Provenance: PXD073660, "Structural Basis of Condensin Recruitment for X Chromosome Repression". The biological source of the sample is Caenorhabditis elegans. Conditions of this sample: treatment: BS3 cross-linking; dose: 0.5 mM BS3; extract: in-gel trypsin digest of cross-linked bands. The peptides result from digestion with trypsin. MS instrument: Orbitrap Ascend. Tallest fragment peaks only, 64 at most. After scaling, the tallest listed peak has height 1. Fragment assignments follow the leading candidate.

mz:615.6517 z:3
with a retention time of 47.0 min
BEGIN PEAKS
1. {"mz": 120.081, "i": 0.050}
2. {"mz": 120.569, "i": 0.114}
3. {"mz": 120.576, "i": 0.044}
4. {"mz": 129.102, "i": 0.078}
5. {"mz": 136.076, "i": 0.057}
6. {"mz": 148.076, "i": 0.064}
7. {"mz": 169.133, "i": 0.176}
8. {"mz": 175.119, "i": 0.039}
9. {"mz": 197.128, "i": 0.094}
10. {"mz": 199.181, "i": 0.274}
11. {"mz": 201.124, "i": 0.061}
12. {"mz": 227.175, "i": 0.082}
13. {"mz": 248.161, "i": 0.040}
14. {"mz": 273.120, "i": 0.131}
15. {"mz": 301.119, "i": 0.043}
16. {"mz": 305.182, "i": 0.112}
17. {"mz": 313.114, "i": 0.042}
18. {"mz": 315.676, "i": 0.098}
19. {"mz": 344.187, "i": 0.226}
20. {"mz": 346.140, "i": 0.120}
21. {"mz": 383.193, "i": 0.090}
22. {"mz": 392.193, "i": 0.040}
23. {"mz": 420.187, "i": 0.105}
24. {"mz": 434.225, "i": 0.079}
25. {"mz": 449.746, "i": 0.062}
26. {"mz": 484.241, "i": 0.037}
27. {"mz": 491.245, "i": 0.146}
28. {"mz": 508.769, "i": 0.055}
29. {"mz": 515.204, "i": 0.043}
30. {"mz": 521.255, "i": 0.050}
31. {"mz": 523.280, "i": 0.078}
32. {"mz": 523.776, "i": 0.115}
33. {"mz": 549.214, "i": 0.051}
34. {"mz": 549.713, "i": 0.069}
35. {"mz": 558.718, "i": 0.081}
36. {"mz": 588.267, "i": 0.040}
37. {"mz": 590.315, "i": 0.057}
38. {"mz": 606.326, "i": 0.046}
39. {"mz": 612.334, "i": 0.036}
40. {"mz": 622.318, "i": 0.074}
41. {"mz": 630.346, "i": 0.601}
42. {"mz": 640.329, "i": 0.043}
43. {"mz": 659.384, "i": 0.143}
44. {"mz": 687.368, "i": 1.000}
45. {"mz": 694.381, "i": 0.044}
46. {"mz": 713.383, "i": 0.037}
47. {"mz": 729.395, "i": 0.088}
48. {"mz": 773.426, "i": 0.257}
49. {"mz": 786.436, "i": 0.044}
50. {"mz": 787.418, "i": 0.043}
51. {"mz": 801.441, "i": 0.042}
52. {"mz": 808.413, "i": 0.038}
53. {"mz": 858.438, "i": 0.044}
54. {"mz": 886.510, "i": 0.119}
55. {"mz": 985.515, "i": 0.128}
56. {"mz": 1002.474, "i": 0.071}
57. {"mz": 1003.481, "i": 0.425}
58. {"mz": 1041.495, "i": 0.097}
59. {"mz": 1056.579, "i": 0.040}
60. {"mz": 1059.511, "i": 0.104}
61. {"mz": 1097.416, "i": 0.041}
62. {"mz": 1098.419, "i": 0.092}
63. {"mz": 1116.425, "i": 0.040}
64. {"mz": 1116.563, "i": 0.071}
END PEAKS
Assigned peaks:
| m/z | ion |
|---|---|
| 687.368 | y_6 |
| 344.187 | y_6++ |
| 491.245 | y_4 |
| 273.120 | b_3 |
| 420.187 | b_4 |
| 1059.511 | b_10 |
| 1041.495 | b_10-H2O |
| 729.395 | b_7 |
| 434.225 | y_3 |
| 129.102 | y_1-H2O |
| 1116.563 | y_10 |
| 590.315 | y_5 |
| 120.081 | immonium F |
| 858.438 | b_8 |
| 786.436 | y_7 |
| 640.329 | int PVIENS |
| 392.193 | a_4 |
| 248.161 | y_2 |
| 713.383 | y_13++ |
Ranked matches:
1. SGQFPVIENSVPVGE[+57.0215]TK | moderate
2. SGQFPVIENSVPVGETK[+57.0215] | very low
Neutral mass: 1843.933 Da